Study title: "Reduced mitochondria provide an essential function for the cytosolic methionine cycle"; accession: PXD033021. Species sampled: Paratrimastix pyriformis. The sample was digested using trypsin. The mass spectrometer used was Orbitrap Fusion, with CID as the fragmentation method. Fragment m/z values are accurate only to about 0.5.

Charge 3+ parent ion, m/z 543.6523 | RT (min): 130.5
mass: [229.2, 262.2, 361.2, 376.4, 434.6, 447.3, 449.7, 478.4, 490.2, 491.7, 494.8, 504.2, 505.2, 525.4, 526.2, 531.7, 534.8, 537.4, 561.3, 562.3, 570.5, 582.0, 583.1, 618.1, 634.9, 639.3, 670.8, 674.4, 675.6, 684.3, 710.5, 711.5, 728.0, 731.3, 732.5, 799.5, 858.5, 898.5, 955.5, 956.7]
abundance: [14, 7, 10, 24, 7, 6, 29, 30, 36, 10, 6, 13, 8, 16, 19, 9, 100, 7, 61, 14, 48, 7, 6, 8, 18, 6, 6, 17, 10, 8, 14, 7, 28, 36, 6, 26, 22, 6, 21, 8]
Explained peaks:
262.2 y2
361.2 y3
449.7 b6(2+)
478.4 b7(2+)
490.2 y4
534.8 b8(2+)
537.4 b3-H2O
561.3 y5
562.3 y5 M+1
570.5 b9(2+)
634.9 b10(2+)
674.4 y6
675.6 y6 M+1
684.3 b11(2+)
728.0 b12(2+)
731.3 y7
732.5 y7 M+1
799.5 b5
898.5 b6
955.5 b7
Peptide call: (tmt)-VLLDEVGLAEVSR
Certainty: almost certain, 99%
Modified residues: a TMT 6/10/11-plex tag on the N-terminus | Molecular formula: C69[13C]4H126N17[15N]O23 | Monoisotopic mass: 1627.9348 Da | Bond coverage: 8 of 12 | Stretches of unproven order: V1-E5